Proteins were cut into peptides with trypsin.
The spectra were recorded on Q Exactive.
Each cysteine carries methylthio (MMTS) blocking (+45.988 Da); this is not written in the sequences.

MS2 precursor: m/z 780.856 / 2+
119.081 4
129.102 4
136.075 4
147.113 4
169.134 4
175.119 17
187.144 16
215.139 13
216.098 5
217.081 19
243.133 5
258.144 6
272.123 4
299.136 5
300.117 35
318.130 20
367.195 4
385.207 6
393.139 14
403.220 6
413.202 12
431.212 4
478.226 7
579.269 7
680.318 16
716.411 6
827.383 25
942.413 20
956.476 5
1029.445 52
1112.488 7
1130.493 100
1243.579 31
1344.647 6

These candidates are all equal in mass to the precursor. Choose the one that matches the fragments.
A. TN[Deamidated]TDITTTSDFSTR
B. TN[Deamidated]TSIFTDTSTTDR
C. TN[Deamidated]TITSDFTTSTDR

The answer is C.

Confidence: high, 95%
Ion assignments:
175.119 → y1
187.144 → internal-TI-CO
215.139 → internal-TI
217.081 → b2
300.117 → b3-H2O
318.130 → b3
403.220 → a4
413.202 → b4-H2O
431.212 → b4
478.226 → y4
579.269 → y5
680.318 → y6
827.383 → y7
942.413 → y8
1029.445 → y9
1112.488 → y10-H2O
1130.493 → y10
1243.579 → y11